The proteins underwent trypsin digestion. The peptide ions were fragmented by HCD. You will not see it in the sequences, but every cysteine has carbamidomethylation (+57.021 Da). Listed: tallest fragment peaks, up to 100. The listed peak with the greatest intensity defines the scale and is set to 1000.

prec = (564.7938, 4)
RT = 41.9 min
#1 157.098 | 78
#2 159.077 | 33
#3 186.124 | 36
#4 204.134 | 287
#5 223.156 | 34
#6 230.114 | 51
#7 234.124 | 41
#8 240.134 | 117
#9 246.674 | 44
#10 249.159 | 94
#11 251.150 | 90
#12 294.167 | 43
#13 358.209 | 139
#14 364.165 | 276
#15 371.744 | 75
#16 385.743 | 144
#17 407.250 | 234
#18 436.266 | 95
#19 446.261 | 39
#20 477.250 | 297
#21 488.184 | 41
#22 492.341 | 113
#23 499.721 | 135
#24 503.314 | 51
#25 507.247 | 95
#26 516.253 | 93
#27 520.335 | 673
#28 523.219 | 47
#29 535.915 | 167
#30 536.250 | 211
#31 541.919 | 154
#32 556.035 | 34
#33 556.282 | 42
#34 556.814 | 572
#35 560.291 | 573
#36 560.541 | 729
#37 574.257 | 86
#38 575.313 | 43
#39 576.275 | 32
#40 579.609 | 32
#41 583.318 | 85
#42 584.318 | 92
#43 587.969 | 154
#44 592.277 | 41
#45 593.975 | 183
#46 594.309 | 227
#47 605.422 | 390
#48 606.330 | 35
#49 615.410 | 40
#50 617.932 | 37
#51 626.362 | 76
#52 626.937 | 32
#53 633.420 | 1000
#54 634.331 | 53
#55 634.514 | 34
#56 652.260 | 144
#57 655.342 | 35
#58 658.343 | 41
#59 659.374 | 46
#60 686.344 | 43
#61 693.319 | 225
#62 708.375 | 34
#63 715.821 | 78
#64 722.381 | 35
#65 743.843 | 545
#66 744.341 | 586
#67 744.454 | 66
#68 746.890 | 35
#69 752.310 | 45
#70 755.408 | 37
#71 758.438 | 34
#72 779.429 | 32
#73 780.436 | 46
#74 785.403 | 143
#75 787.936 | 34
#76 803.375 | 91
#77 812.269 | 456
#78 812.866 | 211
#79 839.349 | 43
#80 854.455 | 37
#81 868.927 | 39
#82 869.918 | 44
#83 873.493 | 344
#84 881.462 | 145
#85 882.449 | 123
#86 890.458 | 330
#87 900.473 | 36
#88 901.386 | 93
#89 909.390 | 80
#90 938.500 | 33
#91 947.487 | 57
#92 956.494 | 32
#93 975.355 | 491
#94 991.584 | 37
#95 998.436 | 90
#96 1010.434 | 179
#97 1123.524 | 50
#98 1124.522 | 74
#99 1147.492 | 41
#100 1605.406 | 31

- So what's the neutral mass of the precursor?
  2255.146 Da = 4 × (m/z − 1.00728).

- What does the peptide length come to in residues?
  It contains 19 residues.

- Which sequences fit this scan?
  1. RHLLIHTGVRSFSCDICGK | 99%

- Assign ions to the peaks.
  157.098 -> internal GV | 159.077 -> internal TG | 186.124 -> y2-H2O | 204.134 -> y2 | 223.156 -> internal HL-CO | 251.150 -> internal HL | 294.167 -> b2 | 364.165 -> y3 | 385.743 -> b6^2 | 407.250 -> b3 | 436.266 -> b7^2 | 477.250 -> y4 | 492.341 -> a4 | 503.314 -> b4-NH3 | 520.335 -> b4 | 541.919 -> y14^3 | 560.291 -> parent-H2O^4 | 560.541 -> parent-NH3^4 | 579.609 -> y15^3 | 592.277 -> y5 | 593.975 -> b15^3 | 594.309 -> b15^3 isotope | 605.422 -> a5 | 615.410 -> b5-H2O | 633.420 -> b5 | 693.319 -> y12^2 | 743.843 -> y13^2 | 744.341 -> y13^2 isotope | 752.310 -> y6 | 803.375 -> y14-H2O^2 | 881.462 -> b15-H2O^2 | 890.458 -> b15^2

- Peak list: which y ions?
  y2, y3, y4, y5, y6, y12, y13, y14 and y15.

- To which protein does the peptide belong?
  Zinc finger and BTB domain-containing protein 10 (ZBTB10, Q96DT7), residues 739 to 757.